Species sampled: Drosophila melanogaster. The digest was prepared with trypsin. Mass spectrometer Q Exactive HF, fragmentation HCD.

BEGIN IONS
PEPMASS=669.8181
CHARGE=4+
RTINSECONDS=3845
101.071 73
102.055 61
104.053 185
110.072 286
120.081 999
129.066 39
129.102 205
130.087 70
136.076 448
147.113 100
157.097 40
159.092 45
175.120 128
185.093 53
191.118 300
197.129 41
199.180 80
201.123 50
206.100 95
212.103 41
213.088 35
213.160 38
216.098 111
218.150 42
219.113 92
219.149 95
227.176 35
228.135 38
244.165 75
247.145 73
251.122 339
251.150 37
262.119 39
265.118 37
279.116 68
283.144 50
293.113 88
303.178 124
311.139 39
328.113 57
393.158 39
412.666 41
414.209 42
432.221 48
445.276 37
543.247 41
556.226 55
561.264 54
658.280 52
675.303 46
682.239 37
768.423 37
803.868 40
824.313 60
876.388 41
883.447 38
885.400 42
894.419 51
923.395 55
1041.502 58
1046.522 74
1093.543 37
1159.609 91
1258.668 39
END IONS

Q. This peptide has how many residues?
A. 23 residues long.

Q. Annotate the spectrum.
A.
147.113  y1 +K
218.150  y2 +A
445.276  y4 +NI
1046.522  y9
1159.609  y10 +I
1258.668  y11 +V
1041.502  y18++
279.116  b2 +MF
393.158  b3 +N
129.102  y1-H2O
130.087  y1-NH3
201.123  y2-NH3
251.122  a2
185.093  internal-PD-CO
213.088  internal-PD
213.160  internal-VI
216.098  internal-NT
228.135  internal-NI
262.119  internal-FN
328.113  internal-PDD
556.226  internal-PDDLD
104.053  M immonium
110.072  H immonium
120.081  F immonium
136.076  Y immonium

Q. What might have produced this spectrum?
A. MFNTTPDDLDMHVIYDVSHNIAK (prob. 99%)